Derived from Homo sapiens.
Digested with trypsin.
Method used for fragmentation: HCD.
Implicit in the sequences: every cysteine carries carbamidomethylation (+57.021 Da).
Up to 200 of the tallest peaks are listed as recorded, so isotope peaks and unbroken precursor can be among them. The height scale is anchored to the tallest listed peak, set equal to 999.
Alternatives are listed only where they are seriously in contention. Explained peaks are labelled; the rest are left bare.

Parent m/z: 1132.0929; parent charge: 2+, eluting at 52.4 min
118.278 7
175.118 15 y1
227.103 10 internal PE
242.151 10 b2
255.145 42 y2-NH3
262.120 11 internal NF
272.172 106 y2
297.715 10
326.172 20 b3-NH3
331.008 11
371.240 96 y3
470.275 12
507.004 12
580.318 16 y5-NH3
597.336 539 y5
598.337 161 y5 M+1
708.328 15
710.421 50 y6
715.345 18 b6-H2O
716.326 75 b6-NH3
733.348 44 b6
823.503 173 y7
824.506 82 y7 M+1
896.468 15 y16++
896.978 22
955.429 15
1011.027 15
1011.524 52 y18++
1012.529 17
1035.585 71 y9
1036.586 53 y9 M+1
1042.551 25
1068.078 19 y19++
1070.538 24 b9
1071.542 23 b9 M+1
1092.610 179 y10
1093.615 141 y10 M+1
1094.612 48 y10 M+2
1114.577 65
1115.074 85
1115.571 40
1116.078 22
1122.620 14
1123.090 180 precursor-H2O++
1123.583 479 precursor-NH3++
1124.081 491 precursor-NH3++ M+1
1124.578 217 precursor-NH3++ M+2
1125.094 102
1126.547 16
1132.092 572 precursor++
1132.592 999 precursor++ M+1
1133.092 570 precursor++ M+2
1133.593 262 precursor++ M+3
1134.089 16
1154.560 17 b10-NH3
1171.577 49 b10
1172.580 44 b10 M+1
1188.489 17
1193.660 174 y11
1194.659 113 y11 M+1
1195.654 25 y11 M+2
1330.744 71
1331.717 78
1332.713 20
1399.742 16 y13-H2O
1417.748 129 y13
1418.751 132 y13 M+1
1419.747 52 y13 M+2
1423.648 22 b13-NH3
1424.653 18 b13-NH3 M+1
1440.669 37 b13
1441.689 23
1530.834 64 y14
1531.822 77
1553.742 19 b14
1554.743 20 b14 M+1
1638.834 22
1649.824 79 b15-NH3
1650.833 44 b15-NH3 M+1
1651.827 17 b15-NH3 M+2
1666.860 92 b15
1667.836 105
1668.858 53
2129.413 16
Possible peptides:
1. QLTQ(+0.98)NFLSHTGPDLIPEVPR (confidence 0.70)
2. QLTQN(+0.98)FLSHTGPDLIPEVPR (confidence 0.25)
Protein: G protein-coupled receptor kinase 6 (GRK6, P43250)
Residues: 104-123
Taxon: Homo sapiens